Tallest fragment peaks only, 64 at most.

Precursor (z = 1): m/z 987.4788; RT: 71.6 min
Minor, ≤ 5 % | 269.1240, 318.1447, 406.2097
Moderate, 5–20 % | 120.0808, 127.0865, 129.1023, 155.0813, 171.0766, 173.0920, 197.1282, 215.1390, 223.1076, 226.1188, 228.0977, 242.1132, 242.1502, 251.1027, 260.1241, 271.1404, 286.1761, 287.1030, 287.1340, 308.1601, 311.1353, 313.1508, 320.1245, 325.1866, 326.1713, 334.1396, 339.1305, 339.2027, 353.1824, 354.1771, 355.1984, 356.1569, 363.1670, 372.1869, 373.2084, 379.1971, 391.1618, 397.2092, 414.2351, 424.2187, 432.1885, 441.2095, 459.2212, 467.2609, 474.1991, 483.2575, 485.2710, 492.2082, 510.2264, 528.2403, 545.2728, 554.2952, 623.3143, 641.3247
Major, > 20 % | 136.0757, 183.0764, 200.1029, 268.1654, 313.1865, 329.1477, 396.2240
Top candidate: AQITASSYF
How sure: 99%
Lower-ranked matches: none
Elemental formula: C45H66N10O15
Explained intensity: 56%
Cleavages seen: 5 of 8
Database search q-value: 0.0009
Protein: Coagulation factor VIII (F8, P00451)
Measured neutral mass: 986.472 Da
Order not fixed by the main ion series: A1-Q2, Y8-F9
Peak identities:
120.0808 Imm-F
136.0757 Imm-Y
155.0813 internal TA-H2O
173.0920 internal TA
197.1282 internal IT-H2O
200.1029 b2
215.1390 internal IT
223.1076 internal SY-CO
242.1132 internal TAS-H2O
242.1502 internal QI
251.1027 internal SY
260.1241 internal TAS
268.1654 internal ITA-H2O
286.1761 internal ITA
313.1865 b3
329.1477 y2
373.2084 internal ITAS
396.2240 b4-H2O
397.2092 b4-NH3
414.2351 b4
467.2609 b5-H2O
485.2710 b5
554.2952 b6-H2O
641.3247 b7-H2O

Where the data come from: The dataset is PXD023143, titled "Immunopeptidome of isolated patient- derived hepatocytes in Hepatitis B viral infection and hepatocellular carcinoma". Organism of origin: Homo sapiens. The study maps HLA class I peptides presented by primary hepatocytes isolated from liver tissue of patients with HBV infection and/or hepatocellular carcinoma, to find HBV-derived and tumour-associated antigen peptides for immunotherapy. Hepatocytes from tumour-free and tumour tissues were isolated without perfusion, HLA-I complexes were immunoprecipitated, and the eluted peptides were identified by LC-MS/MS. Sample details: extract: HLA-I bound peptides (immunoprecipitation). Digestion protocol: none (no protease). These are HCD spectra acquired on Orbitrap Fusion Lumos.